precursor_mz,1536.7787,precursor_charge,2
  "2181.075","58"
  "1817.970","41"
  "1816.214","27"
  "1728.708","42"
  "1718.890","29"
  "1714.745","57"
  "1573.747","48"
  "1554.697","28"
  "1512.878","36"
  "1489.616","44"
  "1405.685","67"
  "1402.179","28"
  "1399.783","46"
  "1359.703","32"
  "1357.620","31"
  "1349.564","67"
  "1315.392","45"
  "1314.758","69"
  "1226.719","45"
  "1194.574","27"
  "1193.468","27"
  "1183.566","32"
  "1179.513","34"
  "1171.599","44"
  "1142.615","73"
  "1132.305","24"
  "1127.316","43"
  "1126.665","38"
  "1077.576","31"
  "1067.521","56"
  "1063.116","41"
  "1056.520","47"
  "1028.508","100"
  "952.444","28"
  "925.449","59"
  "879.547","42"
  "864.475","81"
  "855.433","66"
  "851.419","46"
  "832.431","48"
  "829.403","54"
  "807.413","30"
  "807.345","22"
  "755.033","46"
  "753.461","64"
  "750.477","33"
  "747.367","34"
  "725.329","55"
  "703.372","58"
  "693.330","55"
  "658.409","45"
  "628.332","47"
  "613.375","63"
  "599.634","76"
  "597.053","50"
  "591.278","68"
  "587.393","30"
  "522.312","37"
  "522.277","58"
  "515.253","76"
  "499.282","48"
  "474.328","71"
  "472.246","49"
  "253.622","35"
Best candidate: NSIAELNSNINSVSETSSVTFQYLTLLK (confidence 0.90)
Mods: none
Precursor mass error: -7.6 ppm
Share of listed intensity explained: 16%
Cleavages seen: 8 of 27
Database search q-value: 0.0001
Peak labels:
  "2181.075","58" (?)
  "1817.970","41" (?)
  "1816.214","27" (?)
  "1728.708","42" (?)
  "1718.890","29" (?)
  "1714.745","57" (?)
  "1573.747","48" (?)
  "1554.697","28" (?)
  "1512.878","36" (?)
  "1489.616","44" (?)
  "1405.685","67" (?)
  "1402.179","28" (?)
  "1399.783","46" (y12+)
  "1359.703","32" (?)
  "1357.620","31" (?)
  "1349.564","67" (?)
  "1315.392","45" (?)
  "1314.758","69" (?)
  "1226.719","45" (?)
  "1194.574","27" (?)
  "1193.468","27" (?)
  "1183.566","32" (?)
  "1179.513","34" (?)
  "1171.599","44" (?)
  "1142.615","73" (?)
  "1132.305","24" (?)
  "1127.316","43" (?)
  "1126.665","38" (y9+)
  "1077.576","31" (?)
  "1067.521","56" (?)
  "1063.116","41" (?)
  "1056.520","47" (b10+)
  "1028.508","100" (?)
  "952.444","28" (?)
  "925.449","59" (b9-H2O+)
  "879.547","42" (?)
  "864.475","81" (?)
  "855.433","66" (?)
  "851.419","46" (?)
  "832.431","48" (?)
  "829.403","54" (b8+)
  "807.413","30" (?)
  "807.345","22" (?)
  "755.033","46" (?)
  "753.461","64" (?)
  "750.477","33" (y6+)
  "747.367","34" (?)
  "725.329","55" (?)
  "703.372","58" (?)
  "693.330","55" (?)
  "658.409","45" (?)
  "628.332","47" (b6+)
  "613.375","63" (?)
  "599.634","76" (?)
  "597.053","50" (?)
  "591.278","68" (?)
  "587.393","30" (?)
  "522.312","37" (?)
  "522.277","58" (?)
  "515.253","76" (b5+)
  "499.282","48" (?)
  "474.328","71" (y4+)
  "472.246","49" (?)
  "253.622","35" (?)

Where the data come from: Derived from Rattus norvegicus. Conditions of this sample: strain: Sprague-Dawley; material: liver tissue. Proteins were cut into peptides with trypsin. The peptides were measured on impact II.